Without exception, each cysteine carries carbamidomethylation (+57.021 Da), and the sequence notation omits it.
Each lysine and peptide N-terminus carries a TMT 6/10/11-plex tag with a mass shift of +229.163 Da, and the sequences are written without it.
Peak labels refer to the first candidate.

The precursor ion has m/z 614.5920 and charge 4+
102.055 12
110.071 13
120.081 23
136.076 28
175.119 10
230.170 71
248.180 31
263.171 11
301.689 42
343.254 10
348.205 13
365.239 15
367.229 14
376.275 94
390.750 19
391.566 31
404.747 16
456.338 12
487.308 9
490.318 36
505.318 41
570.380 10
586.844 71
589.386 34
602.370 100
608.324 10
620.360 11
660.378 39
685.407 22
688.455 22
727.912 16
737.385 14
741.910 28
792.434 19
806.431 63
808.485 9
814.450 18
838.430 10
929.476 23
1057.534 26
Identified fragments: y1 at 376.275, y2 at 505.318, y3 at 602.370, y3(2+) at 301.689, b1 at 367.229, b6(2+) at 586.844, b6(3+) at 391.566, b7(2+) at 660.378, b8(2+) at 741.910, b9(2+) at 806.431, y2-H2O at 487.308, internal FKD at 620.360, imm(E) at 102.055, imm(H) at 110.071, imm(F) at 120.081, imm(Y) at 136.076, intact tag at 230.170
Candidate sequences:
1. HSVFKDFYELEPEK | 0.99
Formula: C107[13C]12H178N21[15N]3O31
Precursor mass error: -0.6 ppm
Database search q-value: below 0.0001
Residues whose order the peaks leave open: S2-D6, L10-E11

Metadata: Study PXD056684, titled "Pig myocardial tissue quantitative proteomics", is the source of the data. Species of origin: Sus scrofa domesticus. Sample conditions: strain: Large White; material: myocardial tissue. The protease used was trypsin. The fragmentation method was HCD, and the measurements were made on Orbitrap Fusion.